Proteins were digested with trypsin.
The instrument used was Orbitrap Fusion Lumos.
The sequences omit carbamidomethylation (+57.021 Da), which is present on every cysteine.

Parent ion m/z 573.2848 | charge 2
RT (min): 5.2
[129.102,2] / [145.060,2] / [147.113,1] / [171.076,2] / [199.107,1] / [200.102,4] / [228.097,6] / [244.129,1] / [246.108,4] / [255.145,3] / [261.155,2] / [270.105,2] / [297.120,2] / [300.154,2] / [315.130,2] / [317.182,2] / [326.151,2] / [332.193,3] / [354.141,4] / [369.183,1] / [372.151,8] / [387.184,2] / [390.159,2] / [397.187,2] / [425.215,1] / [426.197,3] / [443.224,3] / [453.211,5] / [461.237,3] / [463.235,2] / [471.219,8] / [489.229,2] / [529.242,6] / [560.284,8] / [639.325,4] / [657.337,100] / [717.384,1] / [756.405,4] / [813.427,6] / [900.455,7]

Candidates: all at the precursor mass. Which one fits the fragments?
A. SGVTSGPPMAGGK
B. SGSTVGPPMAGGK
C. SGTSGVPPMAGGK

Option C, SGTSGVPPMAGGK.

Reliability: 99%
Interpreted peaks: 657.337 y7, 560.284 y6, 471.219 b6-H2O, 372.151 b5-H2O, 900.455 y10, 813.427 y9, 228.097 b3-H2O, 246.108 b3, 756.405 y8, 461.237 a6, 332.193 y4, 390.159 b5, 397.187 int. PPMA, 315.130 b4-H2O, 261.155 y3, 489.229 b6, 145.060 b2, 129.102 y1-H2O, 326.151 int. PPM, 463.235 y5, 244.129 y3-NH3, 147.113 y1